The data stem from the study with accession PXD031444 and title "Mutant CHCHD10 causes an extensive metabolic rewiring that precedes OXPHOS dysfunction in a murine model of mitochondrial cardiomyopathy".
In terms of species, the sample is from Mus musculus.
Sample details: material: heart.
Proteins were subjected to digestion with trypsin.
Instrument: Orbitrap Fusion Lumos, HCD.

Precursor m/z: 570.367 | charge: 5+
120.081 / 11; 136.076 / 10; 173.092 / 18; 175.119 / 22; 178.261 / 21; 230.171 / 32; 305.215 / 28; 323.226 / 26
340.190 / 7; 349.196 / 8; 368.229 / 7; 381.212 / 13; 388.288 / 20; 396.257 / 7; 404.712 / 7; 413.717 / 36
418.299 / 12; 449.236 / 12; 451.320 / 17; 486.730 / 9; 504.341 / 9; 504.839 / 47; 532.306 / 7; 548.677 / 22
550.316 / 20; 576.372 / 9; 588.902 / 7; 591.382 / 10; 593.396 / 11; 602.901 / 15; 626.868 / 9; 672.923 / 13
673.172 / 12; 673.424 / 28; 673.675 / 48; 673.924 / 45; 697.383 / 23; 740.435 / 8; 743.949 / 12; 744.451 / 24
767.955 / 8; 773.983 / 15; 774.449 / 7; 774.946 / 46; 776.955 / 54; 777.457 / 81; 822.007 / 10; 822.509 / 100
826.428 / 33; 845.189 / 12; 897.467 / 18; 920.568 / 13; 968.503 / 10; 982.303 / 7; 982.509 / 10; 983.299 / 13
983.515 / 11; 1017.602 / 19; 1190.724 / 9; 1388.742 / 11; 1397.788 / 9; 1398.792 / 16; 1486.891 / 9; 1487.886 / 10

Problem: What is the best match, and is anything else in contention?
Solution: [TMTpro]-LSAK[TMTpro]PVPPK[TMTpro]PESK[TMTpro]PR
Certainty: 99%
Runners-up: none

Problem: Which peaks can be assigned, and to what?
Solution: y1 at 175.119 | cleaved tag at 305.215 | y4²⁺ at 396.257 | b1 at 418.299 | b4²⁺ at 504.839 | y9³⁺ at 548.677 | b3 at 576.372 | internal SAK[TMTpro] at 591.382 | b6²⁺ at 602.901 | y8²⁺ at 773.983 | y9²⁺ at 822.509 | y11²⁺ at 920.568 | y6 at 1017.602

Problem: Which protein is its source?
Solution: High mobility group nucleosome-binding domain-containing protein 3 (Hmgn3, Q9DCB1), residues 30 to 44.